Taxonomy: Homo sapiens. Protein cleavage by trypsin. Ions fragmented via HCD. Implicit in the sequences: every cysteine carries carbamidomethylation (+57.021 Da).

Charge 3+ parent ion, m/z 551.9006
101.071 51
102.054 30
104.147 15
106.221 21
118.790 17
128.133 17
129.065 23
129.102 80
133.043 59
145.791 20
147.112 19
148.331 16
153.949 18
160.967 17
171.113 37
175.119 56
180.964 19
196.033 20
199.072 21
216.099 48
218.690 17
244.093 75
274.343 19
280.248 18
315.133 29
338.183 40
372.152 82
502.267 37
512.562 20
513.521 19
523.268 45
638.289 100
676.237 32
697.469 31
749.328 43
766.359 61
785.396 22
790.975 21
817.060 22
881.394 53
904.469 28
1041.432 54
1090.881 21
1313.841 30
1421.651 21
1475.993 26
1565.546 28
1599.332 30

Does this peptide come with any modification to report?
Yes, the following: deamidation on N10.

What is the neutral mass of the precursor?
1652.680 Da. Working: subtract the proton mass 1.00728 from the m/z, then multiply by 3.

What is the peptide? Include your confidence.
NEAGLQCDQN(deam)GQYR
Probability correct: 0.99
Alternatives: none

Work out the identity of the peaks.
{"y5": 638.289, "b4": 372.152, "b2": 244.093, "y6": 766.359, "Imm-C(cam)": 133.043, "y1": 175.119, "Imm-Q": 101.071, "a2": 216.099, "y4": 523.268, "y6-NH3": 749.328, "y2": 338.183, "Imm-E": 102.054, "b3": 315.133}